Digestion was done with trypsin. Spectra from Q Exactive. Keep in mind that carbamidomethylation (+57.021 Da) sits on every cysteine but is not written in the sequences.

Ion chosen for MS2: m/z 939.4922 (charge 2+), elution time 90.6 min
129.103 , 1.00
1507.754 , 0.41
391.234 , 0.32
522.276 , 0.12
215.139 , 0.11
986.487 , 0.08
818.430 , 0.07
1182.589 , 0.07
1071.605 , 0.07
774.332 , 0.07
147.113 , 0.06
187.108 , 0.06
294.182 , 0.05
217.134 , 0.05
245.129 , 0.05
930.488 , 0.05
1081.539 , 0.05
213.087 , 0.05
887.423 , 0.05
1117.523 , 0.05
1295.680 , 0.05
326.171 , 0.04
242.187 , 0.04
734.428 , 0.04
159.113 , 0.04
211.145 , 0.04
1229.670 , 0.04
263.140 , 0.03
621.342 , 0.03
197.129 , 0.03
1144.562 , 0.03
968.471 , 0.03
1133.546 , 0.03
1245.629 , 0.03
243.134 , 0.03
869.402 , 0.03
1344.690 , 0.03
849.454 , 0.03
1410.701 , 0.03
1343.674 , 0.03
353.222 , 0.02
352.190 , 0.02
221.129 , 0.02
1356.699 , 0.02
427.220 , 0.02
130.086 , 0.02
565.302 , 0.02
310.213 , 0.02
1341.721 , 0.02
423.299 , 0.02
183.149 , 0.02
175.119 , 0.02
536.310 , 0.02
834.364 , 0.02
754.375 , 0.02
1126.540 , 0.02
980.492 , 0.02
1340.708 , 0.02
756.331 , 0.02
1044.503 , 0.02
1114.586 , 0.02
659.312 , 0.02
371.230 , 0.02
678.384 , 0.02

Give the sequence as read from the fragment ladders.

The 2+ precursor at m/z 939.4922 corresponds to a neutral mass of 1876.970 Da.

y series | from C-terminus | start H2O + H+ (19.018):
y1 147.113: +128.095 = K
y2 294.182: +147.069 = F
y3 391.234: +97.052 = P
y4 522.276: +131.042 = M
y5 621.342: +99.066 = V
y6 734.428: +113.086 = L/I
y7 849.454: +115.026 = D
y8 980.492: +131.038 = M
y9 1081.539: +101.047 = T
y10 1182.589: +101.050 = T
y11 1295.680: +113.091 = L/I
y12 1410.701: +115.021 = D
y13 1507.754: +97.053 = P
Remainder from the last y ion to MH+: 370.22 = an unresolved gap

b ladder, starting at 1.007 for a proton, read from the N-terminus:
b2 243.134: +242.127 = possibly E + L/I, or K + N (order not shown)
b3 371.230: +128.096 = K
b 1144.562: +773.332 = an unresolved gap
b 1356.699: +212.137 = possibly L/I + V (order not shown)

The steps fix <242.127>KPDLTTMDLVMPFK, where a mass stands for residues that they leave open. L stands for leucine or isoleucine, which have the same mass.

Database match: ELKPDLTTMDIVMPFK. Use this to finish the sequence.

Gap 242.127 -> EL (242.127)
The whole peptide comes to 1876.968 Da, against 1876.970 measured.

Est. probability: 0.99
Fragment assignments: {"y_1": 147.113, "y_2": 294.182, "y_3": 391.234, "y_4": 522.276, "y_5": 621.342, "y_6": 734.428, "y_7": 849.454, "y_8": 980.492, "y_9": 1081.539, "y_10": 1182.589, "y_11": 1295.680, "y_12": 1410.701, "y_13": 1507.754, "y_13++": 754.375, "y_14++": 818.430, "b_2": 243.134, "b_3": 371.230, "b_10": 1144.562, "b_12": 1356.699, "y_1-H2O": 129.103, "y_1-NH3": 130.086, "b_3-H2O": 353.222, "b_5-H2O": 565.302, "b_6-H2O": 678.384, "b_10-H2O": 1126.540, "a_2": 215.139, "p-H2O++": 930.488, "internal PD": 213.087, "internal PF-CO": 217.134, "internal LK": 242.187, "internal PF": 245.129, "internal PDL": 326.171, "internal PDLT": 427.220, "internal PDLTTM": 659.312}
Probable co-eluting peptide: SVIPMHYGTFPLLQGTPDALTGELKK (3+), giving b_2 187.108, y_10 1071.605, b_10 1133.546, y_12 1229.670, b_12 1343.674